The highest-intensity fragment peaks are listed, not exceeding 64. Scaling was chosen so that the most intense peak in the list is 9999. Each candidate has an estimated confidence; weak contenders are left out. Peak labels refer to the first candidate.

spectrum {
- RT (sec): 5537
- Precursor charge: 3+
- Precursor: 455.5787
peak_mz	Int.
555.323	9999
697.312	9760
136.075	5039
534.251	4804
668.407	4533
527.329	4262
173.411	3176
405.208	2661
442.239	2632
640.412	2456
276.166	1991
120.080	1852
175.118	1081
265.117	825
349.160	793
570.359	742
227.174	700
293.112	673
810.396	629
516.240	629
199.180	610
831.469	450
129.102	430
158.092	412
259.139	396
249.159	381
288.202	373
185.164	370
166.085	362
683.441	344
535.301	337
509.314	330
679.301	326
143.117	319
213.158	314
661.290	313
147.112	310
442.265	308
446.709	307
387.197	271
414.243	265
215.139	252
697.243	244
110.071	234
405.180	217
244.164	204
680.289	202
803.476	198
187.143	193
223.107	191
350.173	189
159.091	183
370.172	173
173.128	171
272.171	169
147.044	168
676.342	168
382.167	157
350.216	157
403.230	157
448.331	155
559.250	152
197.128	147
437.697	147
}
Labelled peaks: [(175.118, "y1 +R"), (276.166, "y2 +T"), (405.208, "y3 +E"), (534.251, "y4 +E"), (697.312, "y5 +Y"), (349.160, "y5++"), (810.396, "y6 +I"), (442.239, "b4"), (555.323, "b5 +L"), (668.407, "b6 +I"), (831.469, "b7 +Y"), (158.092, "y1-NH3"), (259.139, "y2-NH3"), (387.197, "y3-H2O"), (516.240, "y4-H2O"), (679.301, "y5-H2O"), (680.289, "y5-NH3"), (414.243, "a4"), (527.329, "a5"), (640.412, "a6"), (803.476, "a7"), (199.180, "internal LI-CO"), (227.174, "internal LI"), (265.117, "internal YE-CO"), (293.112, "internal YE"), (136.075, "imm(Y)")]
Top candidate: [Formyl]-RISGLIYEETR (confidence 0.60); or RIS[Formyl]GLIYEETR (confidence 0.20)
Same sequence; the site is what is uncertain.

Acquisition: Origin (species): Homo sapiens. Proteolysis: trypsin. Tandem mass spectra were obtained on Orbitrap Fusion by means of HCD fragmentation.